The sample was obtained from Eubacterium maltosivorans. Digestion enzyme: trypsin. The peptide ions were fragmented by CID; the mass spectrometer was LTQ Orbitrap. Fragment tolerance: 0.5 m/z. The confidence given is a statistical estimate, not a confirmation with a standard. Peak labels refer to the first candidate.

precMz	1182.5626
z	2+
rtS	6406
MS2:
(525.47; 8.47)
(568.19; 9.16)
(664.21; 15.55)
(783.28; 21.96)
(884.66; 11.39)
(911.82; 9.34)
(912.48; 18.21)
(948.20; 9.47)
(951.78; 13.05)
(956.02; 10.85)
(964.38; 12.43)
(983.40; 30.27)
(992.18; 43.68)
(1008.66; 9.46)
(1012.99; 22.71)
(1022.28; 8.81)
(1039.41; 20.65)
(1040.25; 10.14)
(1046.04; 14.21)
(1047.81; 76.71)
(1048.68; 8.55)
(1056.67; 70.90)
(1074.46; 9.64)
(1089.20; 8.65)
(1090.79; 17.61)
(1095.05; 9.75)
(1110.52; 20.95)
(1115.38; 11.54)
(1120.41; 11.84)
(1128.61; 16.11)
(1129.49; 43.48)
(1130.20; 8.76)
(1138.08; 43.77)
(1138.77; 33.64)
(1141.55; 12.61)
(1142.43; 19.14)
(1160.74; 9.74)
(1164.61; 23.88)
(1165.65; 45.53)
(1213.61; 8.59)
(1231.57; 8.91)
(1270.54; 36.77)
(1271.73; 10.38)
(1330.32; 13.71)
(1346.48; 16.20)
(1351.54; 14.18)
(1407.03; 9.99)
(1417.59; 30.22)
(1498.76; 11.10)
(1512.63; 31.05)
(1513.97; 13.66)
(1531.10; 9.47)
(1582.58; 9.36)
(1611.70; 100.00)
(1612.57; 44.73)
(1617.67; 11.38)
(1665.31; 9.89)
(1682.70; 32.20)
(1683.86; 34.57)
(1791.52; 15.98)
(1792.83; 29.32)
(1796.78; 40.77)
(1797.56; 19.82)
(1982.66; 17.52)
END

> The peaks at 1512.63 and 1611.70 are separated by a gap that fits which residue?
The difference is 99.07, which corresponds to valine (V), residue mass 99.07.

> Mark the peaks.
y(4)+ 568.19
y(11)+ 1351.54
b(7)+ 783.28
b(8)+ 912.48
b(10)+ 1141.55
b(11)+ 1270.54
b(13)+ 1512.63
b(14)+ 1611.70
b(15)+ 1682.70
b(16)+ 1796.78
b(17)++ 992.18
b(18)++ 1056.67
y(5)-H2O+ 664.21
b(19)++ or y(19)-H2O++ 1138.08
b(11)+ M+1 1271.73
b(14)+ M+1 1612.57
b(15)+ M+1 1683.86

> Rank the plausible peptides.
ALEMKPLETQENQVANWEYA, confident, 99%